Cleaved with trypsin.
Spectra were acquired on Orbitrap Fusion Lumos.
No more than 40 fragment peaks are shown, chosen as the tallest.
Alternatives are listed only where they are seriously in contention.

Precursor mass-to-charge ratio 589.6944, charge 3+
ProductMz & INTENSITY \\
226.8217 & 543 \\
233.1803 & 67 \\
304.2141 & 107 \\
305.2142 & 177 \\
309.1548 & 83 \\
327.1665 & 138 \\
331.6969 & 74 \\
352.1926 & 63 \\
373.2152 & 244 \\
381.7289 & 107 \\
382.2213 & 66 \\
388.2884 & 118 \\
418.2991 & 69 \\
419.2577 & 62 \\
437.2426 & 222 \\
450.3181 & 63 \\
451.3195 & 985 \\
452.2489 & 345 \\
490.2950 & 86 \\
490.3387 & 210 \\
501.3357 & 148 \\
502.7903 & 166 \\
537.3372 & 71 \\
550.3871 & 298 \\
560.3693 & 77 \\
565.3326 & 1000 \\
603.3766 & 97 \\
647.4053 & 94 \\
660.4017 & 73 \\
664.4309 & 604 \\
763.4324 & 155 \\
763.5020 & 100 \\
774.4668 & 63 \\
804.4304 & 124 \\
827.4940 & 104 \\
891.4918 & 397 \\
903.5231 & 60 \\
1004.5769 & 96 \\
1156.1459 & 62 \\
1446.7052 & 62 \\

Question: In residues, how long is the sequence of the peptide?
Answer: Peptide length = 10 residues.

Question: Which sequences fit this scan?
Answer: (+304.21)-M(+15.99)LPTQLVNVK(+304.21)
Match confidence: very strong, 99%

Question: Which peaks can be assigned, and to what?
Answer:
y1 +K(+304.21): 451.3195
y2 +V: 550.3871
y3 +N: 664.4309
y4 +V: 763.5020
b1 +(+304.21)-M(+15.99): 452.2489
b2 +L: 565.3326
b4 +PT: 763.4324
b5 +Q: 891.4918
b6 +L: 1004.5769
y3-NH3: 647.4053
b2-CH4SO: 501.3357
b5-CH4SO: 827.4940
a2: 537.3372
int(PTQ-H2O): 309.1548
int(PTQ): 327.1665
cleaved tag: 305.2142

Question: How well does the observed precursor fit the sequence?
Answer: The theoretical m/z is 589.6947, which gives an error of -0.4 ppm.

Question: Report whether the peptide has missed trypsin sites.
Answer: No, none.

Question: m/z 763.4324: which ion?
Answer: The peak at m/z 763.4324 is b4: the first 4 residues (MLPT), charge 1+.